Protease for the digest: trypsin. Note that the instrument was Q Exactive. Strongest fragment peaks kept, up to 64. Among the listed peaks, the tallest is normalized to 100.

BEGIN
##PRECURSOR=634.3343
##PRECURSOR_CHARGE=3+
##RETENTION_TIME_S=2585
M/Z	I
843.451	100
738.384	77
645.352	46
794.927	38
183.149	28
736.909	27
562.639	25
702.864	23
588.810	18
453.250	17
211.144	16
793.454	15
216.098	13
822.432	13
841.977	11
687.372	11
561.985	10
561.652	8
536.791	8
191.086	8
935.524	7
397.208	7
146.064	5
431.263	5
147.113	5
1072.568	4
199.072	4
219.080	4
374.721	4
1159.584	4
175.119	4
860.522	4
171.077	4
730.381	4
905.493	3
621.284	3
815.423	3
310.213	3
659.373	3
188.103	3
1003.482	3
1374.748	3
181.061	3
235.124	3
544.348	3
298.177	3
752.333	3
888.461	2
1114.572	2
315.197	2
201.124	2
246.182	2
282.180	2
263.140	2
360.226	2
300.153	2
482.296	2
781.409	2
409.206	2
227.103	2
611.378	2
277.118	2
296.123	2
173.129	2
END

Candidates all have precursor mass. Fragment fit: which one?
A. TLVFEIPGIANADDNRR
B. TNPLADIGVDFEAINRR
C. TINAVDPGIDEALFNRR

B, that is, TNPLADIGVDFEAINRR. Matching the b and y ions to the spectrum gives 1 for A, 11 for B and 3 for C.

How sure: 99%
Identified fragments:
175.119,y(1)
315.197,y(5)(2+)
905.493,y(7)
453.250,y(7)(2+)
588.810,y(10)(2+)
645.352,y(11)(2+)
702.864,y(12)(2+)
738.384,y(13)(2+)
794.927,y(14)(2+)
843.451,y(15)(2+)
562.639,y(15)(3+)
216.098,b(2)
888.461,y(7)-NH3
1159.584,y(10)-NH3
199.072,b(2)-NH3
296.123,b(3)-NH3
409.206,b(4)-NH3
188.103,a(2)
183.149,int(PL-CO)
211.144,int(PL)
277.118,int(FE)
282.180,int(PLA)
300.153,int(LAD)
397.208,int(PLAD)